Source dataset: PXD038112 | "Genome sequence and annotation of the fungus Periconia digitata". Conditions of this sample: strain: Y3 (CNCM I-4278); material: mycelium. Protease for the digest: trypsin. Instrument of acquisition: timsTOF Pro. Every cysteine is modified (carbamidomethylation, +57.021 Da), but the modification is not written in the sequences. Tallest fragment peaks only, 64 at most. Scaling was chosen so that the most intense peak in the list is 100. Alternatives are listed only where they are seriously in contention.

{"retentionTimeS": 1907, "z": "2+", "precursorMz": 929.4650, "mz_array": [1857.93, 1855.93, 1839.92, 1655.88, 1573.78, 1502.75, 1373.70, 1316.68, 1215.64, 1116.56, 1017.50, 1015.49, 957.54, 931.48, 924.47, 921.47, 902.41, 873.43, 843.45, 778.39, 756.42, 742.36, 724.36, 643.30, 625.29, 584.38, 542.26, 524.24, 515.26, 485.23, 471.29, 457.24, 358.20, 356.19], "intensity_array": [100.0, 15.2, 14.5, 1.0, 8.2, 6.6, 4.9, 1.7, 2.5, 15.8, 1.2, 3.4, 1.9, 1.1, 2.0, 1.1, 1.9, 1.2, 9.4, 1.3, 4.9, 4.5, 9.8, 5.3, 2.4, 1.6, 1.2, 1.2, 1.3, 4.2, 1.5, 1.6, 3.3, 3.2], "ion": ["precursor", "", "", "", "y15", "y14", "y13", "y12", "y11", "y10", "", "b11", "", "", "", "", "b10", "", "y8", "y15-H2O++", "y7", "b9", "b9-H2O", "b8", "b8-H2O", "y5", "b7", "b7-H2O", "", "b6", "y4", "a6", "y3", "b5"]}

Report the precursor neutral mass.
In daltons, 1856.915, from (m/z − 1.00728) × 2.

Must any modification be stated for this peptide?
No reportable modification.

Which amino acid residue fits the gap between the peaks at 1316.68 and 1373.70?
The step is 57.02; glycine (G) has residue mass 57.02 and matches it.

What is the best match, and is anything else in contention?
AGGVAEGTVCISGDLLNPK (firm)

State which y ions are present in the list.
y3, y4, y5, y7, y8, y10, y11, y12, y13, y14 and y15.